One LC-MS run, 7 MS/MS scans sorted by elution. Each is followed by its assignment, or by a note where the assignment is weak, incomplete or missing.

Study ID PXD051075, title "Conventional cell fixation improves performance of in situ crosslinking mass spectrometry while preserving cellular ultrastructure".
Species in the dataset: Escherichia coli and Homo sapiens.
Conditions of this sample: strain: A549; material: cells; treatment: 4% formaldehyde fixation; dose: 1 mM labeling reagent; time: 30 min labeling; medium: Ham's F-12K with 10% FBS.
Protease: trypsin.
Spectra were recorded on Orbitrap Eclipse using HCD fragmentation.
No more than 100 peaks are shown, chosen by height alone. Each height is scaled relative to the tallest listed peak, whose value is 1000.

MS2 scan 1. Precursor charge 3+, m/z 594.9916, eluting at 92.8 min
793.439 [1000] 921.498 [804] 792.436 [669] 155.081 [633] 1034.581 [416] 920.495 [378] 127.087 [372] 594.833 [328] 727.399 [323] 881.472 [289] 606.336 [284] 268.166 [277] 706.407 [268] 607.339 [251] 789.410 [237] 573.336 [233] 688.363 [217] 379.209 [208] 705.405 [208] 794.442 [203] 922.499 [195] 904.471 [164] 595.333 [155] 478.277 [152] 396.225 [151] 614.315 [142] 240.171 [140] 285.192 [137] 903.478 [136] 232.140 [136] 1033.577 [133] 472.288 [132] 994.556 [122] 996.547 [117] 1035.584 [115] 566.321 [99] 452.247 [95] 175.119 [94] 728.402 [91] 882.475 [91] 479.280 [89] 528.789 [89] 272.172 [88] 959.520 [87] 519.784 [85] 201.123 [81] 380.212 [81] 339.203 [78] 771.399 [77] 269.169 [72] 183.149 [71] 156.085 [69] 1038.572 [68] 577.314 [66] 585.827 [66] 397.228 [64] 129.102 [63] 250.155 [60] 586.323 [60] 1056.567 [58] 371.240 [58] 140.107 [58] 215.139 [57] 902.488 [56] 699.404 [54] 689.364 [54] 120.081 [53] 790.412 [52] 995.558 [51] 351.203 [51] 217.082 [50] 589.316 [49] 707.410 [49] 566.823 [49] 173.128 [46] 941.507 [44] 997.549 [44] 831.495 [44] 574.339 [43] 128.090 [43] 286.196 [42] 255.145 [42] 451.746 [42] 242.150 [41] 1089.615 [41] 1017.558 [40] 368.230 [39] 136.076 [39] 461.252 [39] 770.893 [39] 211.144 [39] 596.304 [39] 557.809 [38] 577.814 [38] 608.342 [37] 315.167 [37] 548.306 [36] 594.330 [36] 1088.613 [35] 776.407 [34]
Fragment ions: 175.119 y1; 272.172 y2; 371.240 y3; 472.288 y4; 573.336 y5; 688.363 y6; 789.410 y7; 902.488 y8; 451.746 y8^2+; 959.520 y9; 1056.567 y10; 528.789 y10^2+; 315.167 b3; 614.315 b5; 727.399 b6; 881.472 b8; 994.556 b9; 548.306 b10^2+; 255.145 y2-NH3; 771.399 y7-H2O; 941.507 y9-H2O; 519.784 y10-H2O^2+; 586.323 a5; 699.404 a6; 589.316 precursor-NH3^3+; 268.166 internal IPG; 269.169 internal IPG isotope; 574.339 y5 isotope; 689.364 y6 isotope; 728.402 b6 isotope; 790.412 y7 isotope; 882.475 b8 isotope; 995.558 b9 isotope
Proposed peptides:
1) KGEK(prop)DIPGLTDTTVPR (prob. 85%)
2) K(prop)GEKDIPGLTDTTVPR (prob. 5%)
Positional isomers that this scan does not fully resolve.
Intensity explained: 26%; Bonds covered: 12 of 15; Order not fixed by the main ion series: K1-E3, K4-D5

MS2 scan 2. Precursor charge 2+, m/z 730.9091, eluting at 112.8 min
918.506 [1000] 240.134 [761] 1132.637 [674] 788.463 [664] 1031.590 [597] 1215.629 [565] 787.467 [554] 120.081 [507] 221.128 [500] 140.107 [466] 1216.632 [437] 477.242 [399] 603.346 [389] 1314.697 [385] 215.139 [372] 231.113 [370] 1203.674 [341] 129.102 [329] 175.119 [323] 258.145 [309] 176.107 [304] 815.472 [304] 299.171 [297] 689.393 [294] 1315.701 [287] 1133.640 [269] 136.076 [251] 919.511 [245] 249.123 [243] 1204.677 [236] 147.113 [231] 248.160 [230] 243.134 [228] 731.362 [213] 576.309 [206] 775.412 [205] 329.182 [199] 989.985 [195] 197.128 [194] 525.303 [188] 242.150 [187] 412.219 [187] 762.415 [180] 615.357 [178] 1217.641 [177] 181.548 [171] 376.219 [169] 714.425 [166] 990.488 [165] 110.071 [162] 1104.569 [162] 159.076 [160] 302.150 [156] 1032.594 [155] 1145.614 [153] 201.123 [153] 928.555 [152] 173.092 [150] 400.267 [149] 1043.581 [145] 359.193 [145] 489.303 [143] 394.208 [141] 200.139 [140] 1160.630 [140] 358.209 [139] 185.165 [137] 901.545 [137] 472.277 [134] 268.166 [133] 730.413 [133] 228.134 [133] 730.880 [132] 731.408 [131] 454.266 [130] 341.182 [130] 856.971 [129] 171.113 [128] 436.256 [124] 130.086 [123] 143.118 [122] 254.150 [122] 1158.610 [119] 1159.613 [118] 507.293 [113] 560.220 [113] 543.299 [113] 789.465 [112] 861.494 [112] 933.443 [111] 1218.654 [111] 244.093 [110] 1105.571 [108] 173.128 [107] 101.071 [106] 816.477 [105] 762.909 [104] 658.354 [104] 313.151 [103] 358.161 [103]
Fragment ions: 147.113 y1; 248.160 y2; 376.219 y3; 489.303 y4; 603.346 y5; 787.467 y6; 918.506 y7; 1031.590 y8; 1132.637 y9; 1203.674 y10; 159.076 b2; 258.145 b3; 329.182 b4; 543.299 b10^2+; 1314.697 b12; 129.102 y1-H2O; 130.086 y1-NH3; 358.209 y3-H2O; 359.193 y3-NH3; 472.277 y4-NH3; 507.293 y8-H2O^2+; 240.134 b3-H2O; 412.219 b5-H2O; 525.303 b6-H2O; 101.071 imm(Q); 919.511 y7 isotope; 1032.594 y8 isotope; 1133.640 y9 isotope; 1204.677 y10 isotope; 1315.701 b12 isotope
Proposed peptides:
1) ASVATLMK(prop)NLQTK (prob. 90%)
Intensity explained: 39%; Bonds covered: 11 of 12; Order not fixed by the main ion series: A1-S2

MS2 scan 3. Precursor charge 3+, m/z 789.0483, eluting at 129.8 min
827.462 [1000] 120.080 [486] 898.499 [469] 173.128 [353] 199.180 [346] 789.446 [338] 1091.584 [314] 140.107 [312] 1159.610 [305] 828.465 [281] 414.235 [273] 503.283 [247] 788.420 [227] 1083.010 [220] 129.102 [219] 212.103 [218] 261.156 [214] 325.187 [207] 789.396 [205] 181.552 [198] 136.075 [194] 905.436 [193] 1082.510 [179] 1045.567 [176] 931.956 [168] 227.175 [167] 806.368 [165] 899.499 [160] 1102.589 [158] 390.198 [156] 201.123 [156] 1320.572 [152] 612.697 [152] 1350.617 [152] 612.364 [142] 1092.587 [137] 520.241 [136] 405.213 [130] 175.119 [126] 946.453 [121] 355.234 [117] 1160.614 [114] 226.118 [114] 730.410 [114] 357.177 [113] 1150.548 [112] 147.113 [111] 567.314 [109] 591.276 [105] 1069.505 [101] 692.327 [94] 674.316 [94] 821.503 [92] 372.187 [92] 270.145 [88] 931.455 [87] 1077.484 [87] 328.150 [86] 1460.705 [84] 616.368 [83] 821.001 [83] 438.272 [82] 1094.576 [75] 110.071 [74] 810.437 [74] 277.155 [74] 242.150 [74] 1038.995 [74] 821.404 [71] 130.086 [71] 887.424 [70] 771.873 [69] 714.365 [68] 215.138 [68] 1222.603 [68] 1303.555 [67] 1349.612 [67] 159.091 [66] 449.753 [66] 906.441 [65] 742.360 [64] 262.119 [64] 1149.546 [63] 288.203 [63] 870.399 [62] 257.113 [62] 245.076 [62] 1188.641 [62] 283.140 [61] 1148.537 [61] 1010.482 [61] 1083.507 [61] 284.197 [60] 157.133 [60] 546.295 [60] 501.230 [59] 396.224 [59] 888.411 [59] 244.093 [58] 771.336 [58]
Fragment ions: 147.113 y1; 261.156 y2; 390.198 y3; 503.283 y4; 616.368 y5; 730.410 y6; 827.462 y7; 414.235 y7^2+; 898.499 y8; 449.753 y8^2+; 1045.567 y9; 1102.589 y10; 1159.610 y11; 1460.705 y14; 405.213 b3; 520.241 b4; 591.276 b5; 692.327 b6; 806.368 b7; 905.436 b8; 1077.484 b10; 1320.572 b13; 129.102 y1-H2O; 130.086 y1-NH3; 372.187 y3-H2O; 810.437 y7-NH3; 771.873 y15-NH3^2+; 674.316 b6-H2O; 887.424 b8-H2O; 888.411 b8-NH3; 1303.555 b13-NH3; 199.180 internal IL-CO; 212.103 internal PN; 227.175 internal IL; 242.150 internal GK(prop); 244.093 internal EN; 245.076 internal DE; 262.119 internal GGF; 283.140 internal APN; 325.187 internal PNI; 357.177 internal GK(prop)D; 396.224 internal APNI; 438.272 internal PNIL; 567.314 internal PNILE; 120.080 imm(F); 136.075 imm(Y); 828.465 y7 isotope; 899.499 y8 isotope; 906.441 b8 isotope; 1160.614 y11 isotope
Proposed peptides:
1) YGK(prop)DATNVGDEGGFAPNILENK (prob. 85%)
Intensity explained: 58%; Bonds covered: 18 of 21; Order not fixed by the main ion series: Y1-K3, G9-D10

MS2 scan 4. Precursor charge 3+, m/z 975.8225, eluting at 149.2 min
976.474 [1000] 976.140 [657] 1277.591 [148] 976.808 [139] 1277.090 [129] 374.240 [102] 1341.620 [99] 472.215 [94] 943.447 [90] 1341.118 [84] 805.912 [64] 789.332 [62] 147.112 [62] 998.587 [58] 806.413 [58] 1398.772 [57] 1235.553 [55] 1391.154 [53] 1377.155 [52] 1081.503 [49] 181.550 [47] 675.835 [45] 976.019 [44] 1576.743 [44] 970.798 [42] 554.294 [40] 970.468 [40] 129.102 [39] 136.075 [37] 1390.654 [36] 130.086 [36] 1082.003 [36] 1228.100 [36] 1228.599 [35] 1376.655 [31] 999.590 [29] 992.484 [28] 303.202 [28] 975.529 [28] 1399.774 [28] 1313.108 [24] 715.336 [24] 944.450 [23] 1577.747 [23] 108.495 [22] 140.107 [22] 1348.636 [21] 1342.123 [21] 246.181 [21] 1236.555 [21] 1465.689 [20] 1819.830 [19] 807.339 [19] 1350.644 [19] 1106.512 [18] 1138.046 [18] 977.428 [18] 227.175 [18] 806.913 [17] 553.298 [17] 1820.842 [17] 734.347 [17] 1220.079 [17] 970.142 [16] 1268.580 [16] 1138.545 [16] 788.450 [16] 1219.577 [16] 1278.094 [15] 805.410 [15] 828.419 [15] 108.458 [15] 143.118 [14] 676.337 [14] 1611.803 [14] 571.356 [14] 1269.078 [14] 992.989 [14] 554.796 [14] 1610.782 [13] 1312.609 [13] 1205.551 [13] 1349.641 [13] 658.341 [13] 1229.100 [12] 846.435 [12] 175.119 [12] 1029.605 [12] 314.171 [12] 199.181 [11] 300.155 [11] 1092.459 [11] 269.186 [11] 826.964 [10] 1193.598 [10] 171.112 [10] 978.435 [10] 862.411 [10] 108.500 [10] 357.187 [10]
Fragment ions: 147.112 y1; 788.450 y7; 998.587 y9; 171.112 b2; 129.102 y1-H2O; 130.086 y1-NH3; 1611.803 y14-H2O; 143.118 a2; 970.142 precursor-NH3^3+; 970.468 precursor-NH3^3+ isotope; 970.798 precursor-NH3^3+ 2nd isotope; 999.590 y9 isotope
Proposed peptides:
1) AVLNNVIFC(cam)HQEDSNWPLSEGK(prop)ALK (prob. 40%)

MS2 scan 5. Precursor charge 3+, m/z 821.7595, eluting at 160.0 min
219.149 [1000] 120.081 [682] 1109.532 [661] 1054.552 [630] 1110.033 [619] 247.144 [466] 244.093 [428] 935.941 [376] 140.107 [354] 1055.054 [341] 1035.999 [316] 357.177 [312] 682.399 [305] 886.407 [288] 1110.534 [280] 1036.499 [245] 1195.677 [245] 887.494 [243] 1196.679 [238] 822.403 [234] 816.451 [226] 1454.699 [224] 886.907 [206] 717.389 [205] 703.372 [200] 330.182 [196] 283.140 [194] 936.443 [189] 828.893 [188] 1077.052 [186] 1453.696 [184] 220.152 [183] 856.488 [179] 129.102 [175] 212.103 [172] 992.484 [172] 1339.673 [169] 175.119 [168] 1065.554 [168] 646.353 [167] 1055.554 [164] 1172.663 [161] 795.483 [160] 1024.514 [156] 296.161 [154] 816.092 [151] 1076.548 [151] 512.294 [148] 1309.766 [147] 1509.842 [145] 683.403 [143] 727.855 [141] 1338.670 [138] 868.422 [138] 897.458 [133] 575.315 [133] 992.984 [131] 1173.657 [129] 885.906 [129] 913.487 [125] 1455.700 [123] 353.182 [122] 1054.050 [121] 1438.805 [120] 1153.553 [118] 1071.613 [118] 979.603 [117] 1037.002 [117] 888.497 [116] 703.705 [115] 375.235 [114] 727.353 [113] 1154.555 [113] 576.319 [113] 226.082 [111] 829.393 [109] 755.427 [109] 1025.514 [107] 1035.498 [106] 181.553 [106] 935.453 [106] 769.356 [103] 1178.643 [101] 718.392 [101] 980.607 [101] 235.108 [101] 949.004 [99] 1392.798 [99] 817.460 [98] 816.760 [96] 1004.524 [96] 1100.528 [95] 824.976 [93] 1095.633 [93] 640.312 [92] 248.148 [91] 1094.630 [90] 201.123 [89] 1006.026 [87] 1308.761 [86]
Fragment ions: 175.119 y1; 375.235 y3; 512.294 y4; 682.399 y6; 795.483 y7; 979.603 y8; 1094.630 y9; 1195.677 y10; 1308.761 y11; 1054.050 y19^2+; 244.093 b2; 357.177 b3; 1178.643 y10-NH3; 226.082 b2-H2O; 283.140 internal PNA; 683.403 y6 isotope; 980.607 y8 isotope; 1095.633 y9 isotope; 1196.679 y10 isotope
Proposed peptides:
1) QDLPNAMNAAEITDK(prop)LGLHSLR (prob. 90%)
Intensity explained: 17%; Bonds covered: 11 of 21; Order not fixed by the main ion series: Q1-D2, P4-E11, G17-L18, S20-L21

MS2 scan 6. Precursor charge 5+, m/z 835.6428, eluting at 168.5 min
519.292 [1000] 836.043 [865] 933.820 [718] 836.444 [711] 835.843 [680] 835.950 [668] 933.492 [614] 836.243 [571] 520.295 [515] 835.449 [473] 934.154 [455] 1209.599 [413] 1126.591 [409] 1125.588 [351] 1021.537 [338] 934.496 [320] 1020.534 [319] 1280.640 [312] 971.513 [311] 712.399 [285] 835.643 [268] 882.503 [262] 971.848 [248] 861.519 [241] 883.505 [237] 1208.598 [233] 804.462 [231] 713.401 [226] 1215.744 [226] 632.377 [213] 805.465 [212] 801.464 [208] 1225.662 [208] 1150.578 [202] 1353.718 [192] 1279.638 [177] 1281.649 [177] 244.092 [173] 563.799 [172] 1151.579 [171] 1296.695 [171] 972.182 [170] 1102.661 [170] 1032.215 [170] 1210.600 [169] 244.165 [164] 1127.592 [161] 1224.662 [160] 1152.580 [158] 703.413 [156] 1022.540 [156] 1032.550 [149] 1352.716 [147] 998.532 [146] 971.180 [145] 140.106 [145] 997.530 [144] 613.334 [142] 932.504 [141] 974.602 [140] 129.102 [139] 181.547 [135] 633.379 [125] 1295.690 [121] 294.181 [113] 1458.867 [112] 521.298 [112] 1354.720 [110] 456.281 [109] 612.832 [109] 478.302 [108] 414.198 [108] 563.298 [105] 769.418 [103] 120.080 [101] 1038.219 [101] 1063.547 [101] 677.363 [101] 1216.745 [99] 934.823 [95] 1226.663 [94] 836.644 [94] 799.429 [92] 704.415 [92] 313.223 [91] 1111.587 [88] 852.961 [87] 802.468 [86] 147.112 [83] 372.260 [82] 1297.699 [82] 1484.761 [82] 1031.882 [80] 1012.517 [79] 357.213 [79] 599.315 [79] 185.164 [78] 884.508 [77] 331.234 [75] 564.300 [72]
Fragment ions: 147.112 y1; 244.165 y2; 372.260 y3; 801.464 y7; 932.504 y8; 1063.547 y9; 1150.578 y10; 313.223 b2; 852.961 b14^2+; 933.492 b25^3+; 971.180 b26^3+; 129.102 y1-H2O; 835.643 precursor^5+; 802.468 y7 isotope; 835.843 precursor^5+ isotope; 836.043 precursor^5+ 2nd isotope; 836.243 precursor^5+ 3rd isotope; 933.820 b25^3+ isotope; 934.154 b25^3+ 2nd isotope; 934.496 b25^3+ 3rd isotope; 971.513 b26^3+ isotope; 971.848 b26^3+ 2nd isotope; 972.182 b26^3+ 3rd isotope; 1151.579 y10 isotope; 1152.580 y10 2nd isotope
Proposed peptides:
1) K(prop)KEIIQDVTLHDLDVANARPQGGQDILSMMGQLMKPK (prob. 30%)
2) KK(prop)EIIQDVTLHDLDVANARPQGGQDILSMMGQLMKPK (prob. 10%)
Positional isomers that this scan does not fully resolve.

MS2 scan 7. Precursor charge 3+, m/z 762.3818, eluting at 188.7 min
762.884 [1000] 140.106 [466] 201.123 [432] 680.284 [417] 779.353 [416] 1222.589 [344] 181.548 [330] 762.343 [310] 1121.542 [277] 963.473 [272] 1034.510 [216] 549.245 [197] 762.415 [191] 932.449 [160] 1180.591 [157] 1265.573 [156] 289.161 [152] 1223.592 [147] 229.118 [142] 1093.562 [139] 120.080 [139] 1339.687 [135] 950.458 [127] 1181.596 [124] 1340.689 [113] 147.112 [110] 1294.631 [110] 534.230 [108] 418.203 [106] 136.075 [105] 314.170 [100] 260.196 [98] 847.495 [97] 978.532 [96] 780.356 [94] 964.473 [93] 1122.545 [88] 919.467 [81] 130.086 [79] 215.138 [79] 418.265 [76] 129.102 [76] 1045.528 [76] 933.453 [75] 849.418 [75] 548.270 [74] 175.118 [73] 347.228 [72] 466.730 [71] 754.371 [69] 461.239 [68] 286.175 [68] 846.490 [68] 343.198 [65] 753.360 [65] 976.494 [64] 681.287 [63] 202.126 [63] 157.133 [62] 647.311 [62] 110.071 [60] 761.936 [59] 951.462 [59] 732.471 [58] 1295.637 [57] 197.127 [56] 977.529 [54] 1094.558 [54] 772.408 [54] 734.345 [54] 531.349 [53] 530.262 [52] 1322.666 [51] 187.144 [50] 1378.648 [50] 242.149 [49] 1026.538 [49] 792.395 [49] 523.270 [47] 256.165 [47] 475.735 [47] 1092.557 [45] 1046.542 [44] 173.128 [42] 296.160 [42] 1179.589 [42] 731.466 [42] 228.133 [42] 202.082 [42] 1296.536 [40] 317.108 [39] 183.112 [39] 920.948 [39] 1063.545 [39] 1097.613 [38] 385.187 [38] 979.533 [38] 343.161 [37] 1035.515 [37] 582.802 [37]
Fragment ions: 175.118 y1; 289.161 y3; 418.203 y4; 549.245 y5; 680.284 y6; 779.353 y7; 963.473 y8; 1034.510 y9; 1121.542 y10; 1222.589 y11; 314.170 b2; 461.239 b3; 548.270 b4; 792.395 b6; 849.418 b7; 950.458 b8; 475.735 b8^2+; 1063.545 b9; 582.802 b10^2+; 1322.666 b12; 296.160 b2-H2O; 530.262 b4-H2O; 932.449 b8-H2O; 466.730 b8-H2O^2+; 1045.528 b9-H2O; 523.270 b9-H2O^2+; 157.133 a1; 286.175 a2; 187.144 internal TI-CO; 197.127 internal TI-H2O; 215.138 internal TI; 256.165 internal AK(prop); 343.198 internal SAK(prop); 120.080 imm(F); 681.287 y6 isotope; 780.356 y7 isotope; 933.453 b8-H2O isotope; 951.462 b8 isotope; 964.473 y8 isotope; 1035.515 y9 isotope; 1122.545 y10 isotope; 1223.592 y11 isotope
Proposed peptides:
1) (prop)-KEFSPFGTITSAK(prop)VMMEGGR (prob. 40%)
2) K(prop)EFSPFGTITSAK(prop)VMMEGGR (prob. 25%)
Positional isomers that this scan does not fully resolve.